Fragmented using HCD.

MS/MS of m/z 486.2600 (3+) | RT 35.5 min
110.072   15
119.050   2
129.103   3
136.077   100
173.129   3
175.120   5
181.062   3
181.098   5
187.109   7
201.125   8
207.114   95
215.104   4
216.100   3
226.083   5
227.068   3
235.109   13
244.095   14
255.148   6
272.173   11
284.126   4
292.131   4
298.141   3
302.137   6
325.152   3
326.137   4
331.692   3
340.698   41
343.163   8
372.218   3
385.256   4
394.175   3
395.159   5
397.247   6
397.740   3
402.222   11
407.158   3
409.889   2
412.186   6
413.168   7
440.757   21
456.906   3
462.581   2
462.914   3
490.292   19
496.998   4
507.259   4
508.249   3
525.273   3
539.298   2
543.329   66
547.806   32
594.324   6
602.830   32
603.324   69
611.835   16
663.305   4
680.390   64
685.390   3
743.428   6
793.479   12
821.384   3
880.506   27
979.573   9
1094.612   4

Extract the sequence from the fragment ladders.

Neutral precursor mass: 1455.758 Da, from m/z 486.2600 at charge 3+.

The y-ion series, read from the C-terminus, with a start of 19.018 (water plus a proton):
y1 175.120: +156.102 = R
y2 272.173: +97.053 = P
y3 385.256: +113.083 = L/I
y5 543.329: +158.073 = possibly A + S, or G + T
y6 680.390: +137.061 = H
y7 793.479: +113.089 = L/I
y8 880.506: +87.027 = S
y9 979.573: +99.067 = V
y10 1094.612: +115.039 = D
From the last y ion to the whole peptide (MH+): 362.15 = a stretch that the mass alone does not identify

Combined: <362.15>DVSLH<158.073>LPR. These steps give only the mass of each gap. Read L as L or I.

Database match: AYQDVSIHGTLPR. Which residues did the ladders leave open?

362.15 = AYQ (calculated 362.159)
158.073 = GT (calculated 158.069)
Total: 1455.747 Da calculated, 1455.758 Da from the precursor.

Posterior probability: 0.99
Ion assignments:
136.077,Imm-Y
207.114,a(2)
603.324,y(11)-NH3^2+
543.329,y(5)
680.390,y(6)
340.698,y(6)^2+
602.830,y(11)-H2O^2+
547.806,y(10)^2+
880.506,y(8)
440.757,y(8)^2+
490.292,y(9)^2+
611.835,y(11)^2+
110.072,Imm-H
244.095,int. QD
235.109,b(2)
793.479,y(7)
272.173,y(2)
979.573,y(9)
201.125,int. SI
343.163,int. QDV
187.109,int. VS
255.148,y(2)-NH3
302.137,int. DVS
175.120,y(1)
292.131,int. YQ
385.256,y(3)
1094.612,y(10)
215.104,int. DV
284.126,int. DVS-H2O
331.692,y(6)-H2O^2+
173.129,int. SI-CO
407.158,int. YQD
216.100,int. QD-CO
462.914,y(12)^3+ iso1
462.581,y(12)^3+
539.298,y(10)-NH3^2+